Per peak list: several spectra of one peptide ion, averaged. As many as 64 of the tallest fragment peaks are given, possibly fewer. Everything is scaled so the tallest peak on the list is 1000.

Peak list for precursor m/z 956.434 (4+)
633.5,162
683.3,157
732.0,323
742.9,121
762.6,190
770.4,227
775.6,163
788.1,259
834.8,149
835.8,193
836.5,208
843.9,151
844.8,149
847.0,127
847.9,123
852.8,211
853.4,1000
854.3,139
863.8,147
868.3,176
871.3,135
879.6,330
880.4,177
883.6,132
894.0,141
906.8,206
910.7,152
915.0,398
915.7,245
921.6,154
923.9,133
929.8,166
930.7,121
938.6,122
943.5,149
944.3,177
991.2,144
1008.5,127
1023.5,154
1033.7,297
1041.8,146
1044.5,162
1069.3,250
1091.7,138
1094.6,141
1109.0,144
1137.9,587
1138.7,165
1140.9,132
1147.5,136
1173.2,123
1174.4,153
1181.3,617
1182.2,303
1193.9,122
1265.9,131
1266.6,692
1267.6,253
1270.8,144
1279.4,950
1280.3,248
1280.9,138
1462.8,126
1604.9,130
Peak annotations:
b3: 633.5
y7: 683.3
b11^2: 732.0
b4: 762.6
y8: 770.4
y24^3: 853.4
y16^2: 879.6
y9: 883.6
y26^3: 910.7
y17^2: 915.0
b6: 1023.5
b17^2: 1033.7
y19^2: 1044.5
b18^2: 1069.3
b7: 1094.6
y20^2: 1109.0
y21^2: 1137.9
y22^2: 1181.3
b9: 1266.6
b9 13C: 1267.6
y24^2: 1279.4
b11: 1462.8
Match: [iTRAQ8plex]-EAQETC[Carbamidomethyl]AGDPVSGEC[Carbamidomethyl]VAAW[Oxidation]DEVEELSAAASHAR (confident)
Modifications: an iTRAQ 8-plex tag on the N-terminus, carbamidomethylation on C6, carbamidomethylation on C15 and oxidation on W19
Chemical formula: C150[13C]7H244N45[15N]O61S2
Matched intensity: 53%
Species: Arabidopsis thaliana
Residues whose order the peaks leave open: E1-Q3, T5-C6, G8-D9, P10-V11, C15-V16, W19-E24, A27-R33

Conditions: Organism: Arabidopsis thaliana. The spectra were recorded with CID fragmentation. Expect fragment mass errors of up to 0.5 m/z.